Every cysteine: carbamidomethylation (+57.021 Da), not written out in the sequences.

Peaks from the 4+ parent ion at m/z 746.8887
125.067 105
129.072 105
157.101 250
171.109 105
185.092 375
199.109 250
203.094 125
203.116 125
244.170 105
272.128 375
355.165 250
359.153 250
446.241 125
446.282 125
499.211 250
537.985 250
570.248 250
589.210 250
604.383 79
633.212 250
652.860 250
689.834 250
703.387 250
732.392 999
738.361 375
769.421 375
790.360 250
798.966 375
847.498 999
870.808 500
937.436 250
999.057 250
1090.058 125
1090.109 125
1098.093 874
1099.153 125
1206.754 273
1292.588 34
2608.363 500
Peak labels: 1206.754 = y10, 798.966 = y14 2+, 847.498 = y15 2+, 999.057 = y18 2+, 1098.093 = y20 2+, 732.392 = y20 3+, 2608.363 = y24, 790.360 = b8, 185.092 = b2-H2O, 272.128 = b3-H2O, 359.153 = b4-H2O, 199.109 = int. PT
Proposed peptide: TTSSPSTQPTSSEPTTSTPKPQKRPLSR
Assignment confidence: tentative
Competing matches: none

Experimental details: Recorded for this sample: organism: Schwanniomyces etchellsii; strain: CECT 11406; material: yeast cells. Proteolytic enzyme: trypsin. Acquisition instrument: TripleTOF 6600+.